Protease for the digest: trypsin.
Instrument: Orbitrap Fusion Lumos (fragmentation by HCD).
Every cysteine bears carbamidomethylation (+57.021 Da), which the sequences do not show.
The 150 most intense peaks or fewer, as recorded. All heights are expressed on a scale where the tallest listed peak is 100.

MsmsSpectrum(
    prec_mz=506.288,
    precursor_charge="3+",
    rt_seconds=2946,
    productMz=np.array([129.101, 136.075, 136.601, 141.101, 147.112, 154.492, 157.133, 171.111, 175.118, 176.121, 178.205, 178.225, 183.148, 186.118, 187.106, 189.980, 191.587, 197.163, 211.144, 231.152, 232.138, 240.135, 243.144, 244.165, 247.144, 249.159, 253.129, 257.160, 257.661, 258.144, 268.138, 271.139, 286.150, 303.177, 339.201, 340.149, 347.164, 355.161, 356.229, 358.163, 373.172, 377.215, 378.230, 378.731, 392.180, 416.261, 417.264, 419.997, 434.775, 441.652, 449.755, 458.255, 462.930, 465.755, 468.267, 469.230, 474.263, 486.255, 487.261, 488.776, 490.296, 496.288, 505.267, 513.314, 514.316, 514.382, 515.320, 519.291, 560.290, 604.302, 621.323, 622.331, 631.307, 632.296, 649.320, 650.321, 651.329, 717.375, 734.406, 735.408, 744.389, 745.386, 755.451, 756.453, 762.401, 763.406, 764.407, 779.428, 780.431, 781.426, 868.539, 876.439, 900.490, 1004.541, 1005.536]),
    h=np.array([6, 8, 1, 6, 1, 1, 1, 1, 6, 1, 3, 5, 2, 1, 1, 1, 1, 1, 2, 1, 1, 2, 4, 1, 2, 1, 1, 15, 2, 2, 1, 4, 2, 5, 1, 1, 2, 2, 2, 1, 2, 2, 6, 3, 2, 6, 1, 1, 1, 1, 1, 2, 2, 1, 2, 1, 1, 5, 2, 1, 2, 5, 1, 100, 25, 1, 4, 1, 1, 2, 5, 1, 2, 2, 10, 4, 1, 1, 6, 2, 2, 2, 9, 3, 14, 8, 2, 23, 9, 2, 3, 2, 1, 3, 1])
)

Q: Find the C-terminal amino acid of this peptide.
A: It is arginine (R).

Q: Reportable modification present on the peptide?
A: Affirmative: a diglycine remnant of ubiquitin on K7.

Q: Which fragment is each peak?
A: y1 175.118 | y2 303.177 | y3 416.261 | y4 513.314 | y4(2+) 257.160 | y5 755.451 | y5(2+) 378.230 | y6 868.539 | y6(2+) 434.775 | b2 258.144 | b3 373.172 | b4 486.255 | b5 649.320 | b6 762.401 | b7 1004.541 | y2-NH3 286.150 | y4-NH3 496.288 | b2-H2O 240.135 | b3-H2O 355.161 | b4-NH3 469.230 | b5-H2O 631.307 | b5-NH3 632.296 | b6-H2O 744.389 | a5 621.323 | a6 734.406 | PI-CO internal 183.148 | PI internal 211.144 | PIQ internal 339.201 | EDL-H2O internal 340.149 | LK(gg) internal 356.229 | EDL internal 358.163 | DLY internal 392.180 | DLYL internal 505.267 | YLK(gg) internal 519.291 | immonium Y 136.075 | y1+i 176.121 | y4(2+)+i 257.661 | y5(2+)+i 378.731 | y3+i 417.264 | b4+i 487.261 | y4+i 514.316 | y4+2i 515.320 | a5+i 622.331 | b5+i 650.321 | b5+2i 651.329 | a6+i 735.408 | b6-H2O+i 745.386 | y5+i 756.453 | b6+i 763.406 | b6+2i 764.407 | b7+i 1005.536

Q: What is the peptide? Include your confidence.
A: KEDLYLK(gg)PIQR (99%)

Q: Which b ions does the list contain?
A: b2, b3, b4, b5, b6 and b7.

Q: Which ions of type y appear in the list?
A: y1, y2, y3, y4, y5 and y6.

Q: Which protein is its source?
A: Elongation factor 2 (EEF2, P13639), residues 439 to 449.

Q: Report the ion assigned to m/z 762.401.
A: m/z 762.401 is b6: the first 6 residues (KEDLYL), charge 1+.